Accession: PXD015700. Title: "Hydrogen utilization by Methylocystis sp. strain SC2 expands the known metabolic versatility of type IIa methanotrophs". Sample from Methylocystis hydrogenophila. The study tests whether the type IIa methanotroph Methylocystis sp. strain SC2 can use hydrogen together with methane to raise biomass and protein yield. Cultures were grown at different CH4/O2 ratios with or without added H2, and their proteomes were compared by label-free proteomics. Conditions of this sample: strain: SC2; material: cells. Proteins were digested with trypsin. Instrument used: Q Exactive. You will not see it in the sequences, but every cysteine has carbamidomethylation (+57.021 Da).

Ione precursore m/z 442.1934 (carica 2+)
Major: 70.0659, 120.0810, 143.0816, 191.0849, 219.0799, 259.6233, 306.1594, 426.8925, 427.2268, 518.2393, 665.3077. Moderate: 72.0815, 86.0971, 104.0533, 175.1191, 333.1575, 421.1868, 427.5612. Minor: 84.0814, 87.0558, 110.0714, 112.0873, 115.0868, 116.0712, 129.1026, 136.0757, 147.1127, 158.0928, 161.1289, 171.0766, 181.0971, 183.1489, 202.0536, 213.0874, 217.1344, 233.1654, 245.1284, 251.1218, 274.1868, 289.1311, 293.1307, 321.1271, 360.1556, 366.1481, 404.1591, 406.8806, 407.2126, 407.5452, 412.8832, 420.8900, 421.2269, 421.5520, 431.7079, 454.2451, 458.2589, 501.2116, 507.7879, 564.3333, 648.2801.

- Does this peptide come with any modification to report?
  No modifications to list.

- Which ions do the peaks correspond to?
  {"Imm-P": 70.0659, "Imm-M": 104.0533, "Imm-R-NH3": 112.0873, "Imm-F": 120.0810, "y(1)-NH3": 158.0928, "y(1)": 175.1191, "a(2)": 191.0849, "int(PD)": 213.0874, "int(FP-CO)": 217.1344, "b(2)": 219.0799, "int(FP)": 245.1284, "y(4)++": 259.6233, "y(2)-NH3": 289.1311, "y(2)": 306.1594, "y(5)++": 333.1575, "int(FPD)": 360.1556, "b(3)": 366.1481, "y(3)-NH3": 404.1591, "y(3)": 421.1868, "y(4)-NH3": 501.2116, "y(4)": 518.2393, "y(5)-NH3": 648.2801, "y(5)": 665.3077}

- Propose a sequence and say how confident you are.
    SMFPDMR (confidence 98%)

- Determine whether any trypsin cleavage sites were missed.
  There are none.

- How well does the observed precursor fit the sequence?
  Expected m/z 442.1937; deviation -0.6 ppm.

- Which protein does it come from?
  Sulfotransferase domain-containing protein (F7D13_10740, A0ABX6EKG1, Methylocystis rosea), residues 164 to 170; it is shared, with other genes numbering 1.